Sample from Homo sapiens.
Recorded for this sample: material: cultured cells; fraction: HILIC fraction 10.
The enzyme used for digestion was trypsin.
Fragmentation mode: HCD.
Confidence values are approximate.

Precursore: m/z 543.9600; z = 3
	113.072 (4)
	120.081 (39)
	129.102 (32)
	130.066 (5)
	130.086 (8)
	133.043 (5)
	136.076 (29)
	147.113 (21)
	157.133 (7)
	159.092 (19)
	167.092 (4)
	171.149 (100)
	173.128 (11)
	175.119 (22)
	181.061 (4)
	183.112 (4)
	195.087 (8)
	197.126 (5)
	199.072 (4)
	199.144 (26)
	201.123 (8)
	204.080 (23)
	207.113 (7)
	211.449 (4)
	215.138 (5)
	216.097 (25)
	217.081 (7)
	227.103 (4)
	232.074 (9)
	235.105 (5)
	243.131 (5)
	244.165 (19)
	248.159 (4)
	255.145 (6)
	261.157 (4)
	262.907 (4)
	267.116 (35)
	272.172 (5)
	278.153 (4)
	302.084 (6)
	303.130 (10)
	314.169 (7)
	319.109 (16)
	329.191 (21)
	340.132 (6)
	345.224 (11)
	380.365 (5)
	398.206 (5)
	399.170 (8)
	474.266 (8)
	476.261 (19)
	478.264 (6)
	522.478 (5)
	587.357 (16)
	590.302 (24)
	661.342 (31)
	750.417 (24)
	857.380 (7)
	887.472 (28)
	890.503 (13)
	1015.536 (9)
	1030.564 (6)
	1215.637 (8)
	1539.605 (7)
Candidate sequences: {"VVSQ[Deamidated]SLQHYLELGR": "60%", "VVSQSLQHYLELGR as its M+1 isotope": "40%"}
Observed mass: 1628.858 Da
Ion assignments under the best match: 171.149: a(2)+ | 136.076: imm. Y | 887.472: y(7)+ | 199.144: b(2)+ | 750.417: y(6)+ | 175.119: y(1)+ | 587.357: y(5)+ | 345.224: y(3)+ | 1015.536: y(8)+ | 474.266: y(4)+ | 1215.637: y(10)+